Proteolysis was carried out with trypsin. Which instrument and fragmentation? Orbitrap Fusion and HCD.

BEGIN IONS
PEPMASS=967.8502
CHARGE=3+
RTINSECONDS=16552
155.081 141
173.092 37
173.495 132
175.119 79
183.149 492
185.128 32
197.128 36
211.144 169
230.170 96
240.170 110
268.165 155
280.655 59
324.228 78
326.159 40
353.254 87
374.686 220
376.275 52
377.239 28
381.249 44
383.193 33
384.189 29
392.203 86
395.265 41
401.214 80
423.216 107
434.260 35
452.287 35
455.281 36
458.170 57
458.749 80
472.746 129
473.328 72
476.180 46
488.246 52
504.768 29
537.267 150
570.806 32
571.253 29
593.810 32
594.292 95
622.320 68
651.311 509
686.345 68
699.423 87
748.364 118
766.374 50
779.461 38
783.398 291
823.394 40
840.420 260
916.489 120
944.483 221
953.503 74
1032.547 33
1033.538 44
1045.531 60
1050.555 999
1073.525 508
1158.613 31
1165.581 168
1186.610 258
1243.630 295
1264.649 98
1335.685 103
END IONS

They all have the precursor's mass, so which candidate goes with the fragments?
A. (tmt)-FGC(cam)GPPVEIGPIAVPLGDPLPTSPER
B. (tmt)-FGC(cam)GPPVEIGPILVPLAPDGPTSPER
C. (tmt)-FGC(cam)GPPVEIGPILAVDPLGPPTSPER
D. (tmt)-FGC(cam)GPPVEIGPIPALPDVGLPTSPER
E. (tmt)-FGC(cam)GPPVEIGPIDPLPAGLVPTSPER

Answer: C
Compare the matched b and y ions: 13 for A, 14 for B, 21 for C, 13 for D and 13 for E.

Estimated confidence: 0.99
Peak assignments:
y1+	175.12
y3+	401.21
y4+	488.25
y6+	686.35
y7+	783.40
y7++	392.20
y8+	840.42
y9+	953.50
y10+	1050.56
y11+	1165.58
y12+	1264.65
y13+	1335.69
b1+	377.24
b2+	434.26
b3+	594.29
b4+	651.31
b5+	748.36
b7+	944.48
b8+	1073.53
b9+	1186.61
b10+	1243.63
y3-NH3+	384.19
y7-NH3+	766.37
y8-NH3+	823.39
y10-H2O+	1032.55
y10-NH3+	1033.54
a7+	916.49
a8+	1045.53
a9+	1158.61
internal GP	155.08
internal PI-CO	183.15
internal LA	185.13
internal PV	197.13
internal PI	211.14
internal IGP	268.17
internal PIL	324.23
internal IGPI	381.25
internal AVDP	383.19
internal PILA	395.27
cleaved tag	230.17